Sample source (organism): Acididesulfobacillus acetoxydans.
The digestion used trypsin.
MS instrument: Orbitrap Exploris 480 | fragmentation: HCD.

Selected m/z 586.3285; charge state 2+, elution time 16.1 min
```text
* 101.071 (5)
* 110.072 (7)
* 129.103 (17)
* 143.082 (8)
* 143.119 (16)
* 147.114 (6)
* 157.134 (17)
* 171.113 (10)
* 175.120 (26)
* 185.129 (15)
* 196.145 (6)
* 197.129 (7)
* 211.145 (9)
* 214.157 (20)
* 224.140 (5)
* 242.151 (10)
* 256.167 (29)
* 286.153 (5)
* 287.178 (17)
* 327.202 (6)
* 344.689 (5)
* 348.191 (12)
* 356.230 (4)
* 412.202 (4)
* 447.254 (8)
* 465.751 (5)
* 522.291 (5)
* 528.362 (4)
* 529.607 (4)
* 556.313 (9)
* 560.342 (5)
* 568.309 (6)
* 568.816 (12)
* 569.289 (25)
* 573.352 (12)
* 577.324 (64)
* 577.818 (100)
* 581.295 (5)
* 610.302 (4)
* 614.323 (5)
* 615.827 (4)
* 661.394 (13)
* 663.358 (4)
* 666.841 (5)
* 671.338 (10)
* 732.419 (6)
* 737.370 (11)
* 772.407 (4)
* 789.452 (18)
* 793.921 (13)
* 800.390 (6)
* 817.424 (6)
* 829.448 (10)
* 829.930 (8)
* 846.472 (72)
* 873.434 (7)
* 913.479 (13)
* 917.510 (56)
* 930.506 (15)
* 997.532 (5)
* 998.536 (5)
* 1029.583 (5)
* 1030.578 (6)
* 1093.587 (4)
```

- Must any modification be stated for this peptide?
  No, there is none to report.

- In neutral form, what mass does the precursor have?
  1170.642 Da, from (m/z − 1.00728) × 2.

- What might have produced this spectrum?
  QILEDIRER
P(correct): 0.99

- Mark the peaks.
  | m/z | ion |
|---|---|
| 101.071 | a1 |
| 175.120 | y1 |
| 214.157 | a2 |
| 224.140 | b2-H2O |
| 242.151 | b2 |
| 286.153 | y2-H2O |
| 287.178 | y4^2 |
| 344.689 | y5^2 |
| 465.751 | y7^2 |
| 522.291 | y8^2 |
| 556.313 | y4-NH3 |
| 573.352 | y4 |
| 577.324 | parent-H2O^2 |
| 577.818 | parent-NH3^2 |
| 581.295 | b5-H2O |
| 671.338 | y5-NH3 |
| 800.390 | y6-NH3 |
| 817.424 | y6 |
| 913.479 | y7-NH3 |
| 930.506 | y7 |
| 997.532 | b8 |
| 998.536 | b8 13C |
Apparently also in the isolation window: AALAGGATLVSGGK [z=2] - b2 143.082, y1 147.114, b3 256.167, b4 327.202, y4 348.191, y6 560.342, y7 661.394, y9 789.452, y10 846.472, y11 917.510